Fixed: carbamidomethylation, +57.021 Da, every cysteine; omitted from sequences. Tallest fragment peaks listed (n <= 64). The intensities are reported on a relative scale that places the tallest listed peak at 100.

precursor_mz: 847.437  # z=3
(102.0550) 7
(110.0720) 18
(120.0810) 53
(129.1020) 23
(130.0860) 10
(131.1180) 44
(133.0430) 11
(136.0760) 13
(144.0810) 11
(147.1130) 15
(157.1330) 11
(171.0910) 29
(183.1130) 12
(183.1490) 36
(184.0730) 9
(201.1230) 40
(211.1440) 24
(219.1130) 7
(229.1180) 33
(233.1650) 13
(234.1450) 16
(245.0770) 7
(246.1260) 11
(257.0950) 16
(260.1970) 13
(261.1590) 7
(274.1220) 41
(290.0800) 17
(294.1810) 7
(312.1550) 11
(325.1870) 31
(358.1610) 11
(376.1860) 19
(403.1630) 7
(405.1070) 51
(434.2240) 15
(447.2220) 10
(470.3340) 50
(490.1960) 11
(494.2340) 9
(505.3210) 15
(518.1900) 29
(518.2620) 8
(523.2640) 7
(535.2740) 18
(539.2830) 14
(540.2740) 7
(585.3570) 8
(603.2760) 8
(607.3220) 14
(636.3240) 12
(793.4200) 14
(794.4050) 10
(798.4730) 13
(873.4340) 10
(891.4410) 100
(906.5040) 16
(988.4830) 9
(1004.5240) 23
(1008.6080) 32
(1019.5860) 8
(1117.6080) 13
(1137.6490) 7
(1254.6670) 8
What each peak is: 102.06 imm. E, 110.07 imm. H, 129.10 y1-H2O, 130.09 y1-NH3, 133.04 imm. C(cam), 147.11 y1, 234.15 y2, 246.13 a2, 274.12 b2, 358.16 internal EDI, 403.16 b3, 405.11 internal CED, 434.22 y4, 490.20 a4, 494.23 internal LDQH, 518.19 b4, 535.27 y5, 636.32 y6, 873.43 y9-H2O, 891.44 y9, 1004.52 y10, 1117.61 y11, 1254.67 y12
Rank 1: ICEDILSVLDQHLIPSATTGE[Methyl]SK
Est. probability: 90%
From protein: 14-3-3 family protein 7 (nfh-2, Q7RVK6)
Position in protein: 95-117
Observed mass: 2539.289 Da

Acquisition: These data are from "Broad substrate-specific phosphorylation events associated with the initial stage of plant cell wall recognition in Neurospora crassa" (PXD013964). Sample species: Neurospora crassa. Recorded for this sample: strain: FGSC 2489; genotype: wild type; medium: Vogel's salts, pre-grown on 2% sucrose; treatment: glucomannodextrins; dose: 2 mM; time: 2 minute. Enzyme used for proteolysis: trypsin. MS instrument: Q Exactive.